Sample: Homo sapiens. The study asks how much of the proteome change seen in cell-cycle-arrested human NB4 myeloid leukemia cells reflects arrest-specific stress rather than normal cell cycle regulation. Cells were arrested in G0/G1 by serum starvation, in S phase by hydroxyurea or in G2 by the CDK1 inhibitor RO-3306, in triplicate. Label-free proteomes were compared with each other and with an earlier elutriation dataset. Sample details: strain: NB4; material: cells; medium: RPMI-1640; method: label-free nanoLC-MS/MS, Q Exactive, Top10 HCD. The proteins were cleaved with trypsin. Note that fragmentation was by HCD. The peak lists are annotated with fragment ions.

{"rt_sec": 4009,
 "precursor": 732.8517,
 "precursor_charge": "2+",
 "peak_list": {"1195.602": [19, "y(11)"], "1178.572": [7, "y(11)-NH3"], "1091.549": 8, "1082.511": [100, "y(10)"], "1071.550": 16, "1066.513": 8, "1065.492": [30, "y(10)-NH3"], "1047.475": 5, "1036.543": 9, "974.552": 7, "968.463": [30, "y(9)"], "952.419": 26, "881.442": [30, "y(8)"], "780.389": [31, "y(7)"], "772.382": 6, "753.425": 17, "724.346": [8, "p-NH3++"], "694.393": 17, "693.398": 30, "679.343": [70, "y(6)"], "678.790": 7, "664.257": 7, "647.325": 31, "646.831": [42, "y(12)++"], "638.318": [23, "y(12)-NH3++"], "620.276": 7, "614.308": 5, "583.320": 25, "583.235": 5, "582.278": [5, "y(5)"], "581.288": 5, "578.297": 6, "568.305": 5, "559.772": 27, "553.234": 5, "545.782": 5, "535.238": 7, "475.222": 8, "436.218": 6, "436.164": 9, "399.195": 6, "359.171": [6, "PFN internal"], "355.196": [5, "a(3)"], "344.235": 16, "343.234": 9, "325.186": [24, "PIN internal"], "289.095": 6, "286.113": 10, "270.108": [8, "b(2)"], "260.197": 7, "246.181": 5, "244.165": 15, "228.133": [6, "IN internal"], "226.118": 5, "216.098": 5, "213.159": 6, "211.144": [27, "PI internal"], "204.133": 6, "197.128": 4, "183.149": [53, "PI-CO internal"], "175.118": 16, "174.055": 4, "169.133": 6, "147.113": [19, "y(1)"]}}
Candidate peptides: {"(carb)-EPINSTTPFNSSK": "99%"}
Modifications: carbamylation on the N-terminus; Molecular formula: C62H97N17O24; Calculated monoisotopic mass: 1463.6892 Da; Error: -0.3 ppm; Explained intensity: 55%; Backbone bonds with an ion: 9 of 12; From protein: Protein ELYS (AHCTF1, Q8WYP5); Position in protein: 1070-1082